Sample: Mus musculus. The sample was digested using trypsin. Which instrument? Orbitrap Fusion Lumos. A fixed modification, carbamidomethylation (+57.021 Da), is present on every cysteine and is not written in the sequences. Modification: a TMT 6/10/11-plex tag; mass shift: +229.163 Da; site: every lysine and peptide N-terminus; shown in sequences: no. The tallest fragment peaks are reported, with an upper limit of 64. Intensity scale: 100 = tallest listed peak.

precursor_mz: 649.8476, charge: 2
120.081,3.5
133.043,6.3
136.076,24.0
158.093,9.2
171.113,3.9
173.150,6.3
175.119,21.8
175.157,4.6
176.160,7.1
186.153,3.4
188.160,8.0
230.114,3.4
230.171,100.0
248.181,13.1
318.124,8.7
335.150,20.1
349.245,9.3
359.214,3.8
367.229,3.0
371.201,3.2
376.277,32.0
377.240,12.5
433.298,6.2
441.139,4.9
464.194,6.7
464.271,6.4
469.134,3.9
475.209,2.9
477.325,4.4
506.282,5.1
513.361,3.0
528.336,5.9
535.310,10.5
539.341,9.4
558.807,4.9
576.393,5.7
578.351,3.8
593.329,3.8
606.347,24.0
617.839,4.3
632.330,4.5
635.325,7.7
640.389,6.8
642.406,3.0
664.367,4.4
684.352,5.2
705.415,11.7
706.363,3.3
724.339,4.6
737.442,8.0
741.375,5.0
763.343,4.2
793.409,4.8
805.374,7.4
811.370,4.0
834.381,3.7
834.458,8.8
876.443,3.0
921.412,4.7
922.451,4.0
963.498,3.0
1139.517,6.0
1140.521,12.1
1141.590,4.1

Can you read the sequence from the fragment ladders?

Precursor m/z = 649.8476, charge = 2+, neutral mass = 1297.681 Da.

y ions, from the C-terminus, starting at water plus a proton (19.018):
y1 376.277: +357.259 = K(+229.16)
y2 433.298: +57.021 = G
y3 593.329: +160.031 = C(+57.02)
y4 664.367: +71.038 = A
y5 793.409: +129.042 = E
y6 922.451: +129.042 = E
The whole peptide (MH+) lies 376.24 above the last y ion, matching F with the terminal +229.16

The b ions, taken from the N-terminus, build up from a proton (1.007):
b1 377.240: +376.233 = F with the terminal +229.16
b2 506.282: +129.042 = E
b3 635.325: +129.043 = E
b4 706.363: +71.038 = A
Interval from the last b ion to the full peptide (MH+ less H2O): 574.31 = residues not identified by this step

With a calculated mass of 1297.674 Da, FEEACGK is the matched peptide.

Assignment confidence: 99%
Fragment ions: 120.081 = immonium F, 133.043 = immonium C(cam), 230.171 = whole tag, 349.245 = a1, 376.277 = y1, 377.240 = b1, 433.298 = y2, 506.282 = b2, 593.329 = y3, 635.325 = b3, 664.367 = y4, 706.363 = b4, 793.409 = y5, 922.451 = y6
Another precursor seems to contribute: FSAAVEECR (2+), giving 175.119 = y1, 335.150 = y2, 464.194 = y3, 464.271 = b2, 535.310 = b3, 606.347 = b4, 705.415 = b5, 763.343 = y6, 834.381 = y7, 834.458 = b6, 921.412 = y8, 963.498 = b7